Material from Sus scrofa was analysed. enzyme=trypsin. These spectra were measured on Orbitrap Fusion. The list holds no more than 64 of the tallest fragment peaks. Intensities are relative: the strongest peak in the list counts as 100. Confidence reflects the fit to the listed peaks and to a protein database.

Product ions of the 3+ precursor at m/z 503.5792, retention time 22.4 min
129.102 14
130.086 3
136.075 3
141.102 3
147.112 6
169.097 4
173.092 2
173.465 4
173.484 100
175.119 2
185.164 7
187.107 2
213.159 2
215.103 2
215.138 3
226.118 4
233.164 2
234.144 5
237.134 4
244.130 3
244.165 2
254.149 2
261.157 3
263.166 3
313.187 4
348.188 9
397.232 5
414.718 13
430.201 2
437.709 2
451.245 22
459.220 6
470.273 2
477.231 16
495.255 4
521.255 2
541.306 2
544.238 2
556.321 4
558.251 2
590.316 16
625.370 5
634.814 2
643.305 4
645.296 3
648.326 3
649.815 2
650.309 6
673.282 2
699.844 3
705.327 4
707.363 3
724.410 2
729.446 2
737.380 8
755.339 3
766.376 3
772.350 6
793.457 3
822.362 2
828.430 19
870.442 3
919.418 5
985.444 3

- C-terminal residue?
  Lysine [K].

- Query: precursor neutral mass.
  The expression (m/z − 1.00728) × 3 evaluates to 1507.716 Da.

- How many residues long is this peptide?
  Number of residues: 13.

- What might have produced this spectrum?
    VDKANDEFIESNK, probability 99%

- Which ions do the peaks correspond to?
  129.102 y1-H2O, 130.086 y1-NH3, 147.112 y1, 187.107 a2, 215.103 b2, 244.130 y2-NH3, 261.157 y2, 348.188 y3, 459.220 y4-H2O, 477.231 y4, 590.316 y5, 643.305 b6, 705.327 y12++, 737.380 y6, 772.350 b7, 919.418 b8

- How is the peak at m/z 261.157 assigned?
  The peak at m/z 261.157 belongs to y2, i.e. the last 2 residues (NK), charge 1+.

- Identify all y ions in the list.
  y1, y2, y3, y4, y5, y6 and y12.

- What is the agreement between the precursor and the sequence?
  Computed m/z 503.5791, giving +0.2 ppm error.